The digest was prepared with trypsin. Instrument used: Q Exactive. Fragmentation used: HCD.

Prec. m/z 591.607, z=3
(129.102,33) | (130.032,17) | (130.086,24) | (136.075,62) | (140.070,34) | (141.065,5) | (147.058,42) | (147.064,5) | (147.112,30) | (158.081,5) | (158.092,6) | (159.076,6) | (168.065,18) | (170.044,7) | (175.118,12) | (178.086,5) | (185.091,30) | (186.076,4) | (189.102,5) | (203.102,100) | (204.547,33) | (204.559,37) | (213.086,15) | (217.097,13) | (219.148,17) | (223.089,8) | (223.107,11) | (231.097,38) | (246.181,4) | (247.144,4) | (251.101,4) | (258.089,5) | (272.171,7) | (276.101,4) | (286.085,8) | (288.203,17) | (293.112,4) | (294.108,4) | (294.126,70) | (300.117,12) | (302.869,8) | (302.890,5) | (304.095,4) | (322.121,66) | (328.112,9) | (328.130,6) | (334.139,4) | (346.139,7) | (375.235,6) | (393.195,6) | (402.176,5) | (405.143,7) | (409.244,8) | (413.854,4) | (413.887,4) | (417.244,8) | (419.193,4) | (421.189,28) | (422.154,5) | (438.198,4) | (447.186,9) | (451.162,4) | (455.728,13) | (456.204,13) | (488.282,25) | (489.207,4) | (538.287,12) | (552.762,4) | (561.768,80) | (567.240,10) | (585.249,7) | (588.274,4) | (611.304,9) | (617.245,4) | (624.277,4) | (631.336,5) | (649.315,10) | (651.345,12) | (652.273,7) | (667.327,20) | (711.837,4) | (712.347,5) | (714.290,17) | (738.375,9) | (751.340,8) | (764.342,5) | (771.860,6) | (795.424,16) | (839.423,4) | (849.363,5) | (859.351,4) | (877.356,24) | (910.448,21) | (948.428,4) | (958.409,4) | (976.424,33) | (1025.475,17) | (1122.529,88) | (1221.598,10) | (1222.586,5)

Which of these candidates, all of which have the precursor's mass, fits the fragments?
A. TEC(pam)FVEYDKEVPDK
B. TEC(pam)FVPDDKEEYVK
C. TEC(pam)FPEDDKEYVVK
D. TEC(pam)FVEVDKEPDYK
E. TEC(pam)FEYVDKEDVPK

B, TEC(pam)FVPDDKEEYVK.

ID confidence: 0.90
Matched peaks: {"147.11": "y_1+ +K", "246.18": "y_2+ +V", "409.24": "y_3+ +Y", "538.29": "y_4+ +E", "667.33": "y_5+ +E", "795.42": "y_6+ +K", "910.45": "y_7+ +D", "455.73": "y_7++", "1025.48": "y_8+ +D", "1122.53": "y_9+ +P", "561.77": "y_9++", "1221.60": "y_10+ +V", "611.30": "y_10++", "771.86": "y_12++ +C(pam)F", "231.10": "b_2+ +TE", "405.14": "b_3+ +C(pam)", "129.10": "y_1-H2O+", "130.09": "y_1-NH3+", "649.32": "y_5-H2O+", "552.76": "y_9-H2O++", "213.09": "b_2-H2O+", "203.10": "a_2+", "328.11": "int(PDD)", "421.19": "int(C(pam)FV)", "422.15": "int(EEY)", "451.16": "int(EC(pam)F)", "585.25": "int(PDDKE)", "714.29": "int(PDDKEE)", "136.08": "imm(Y)"}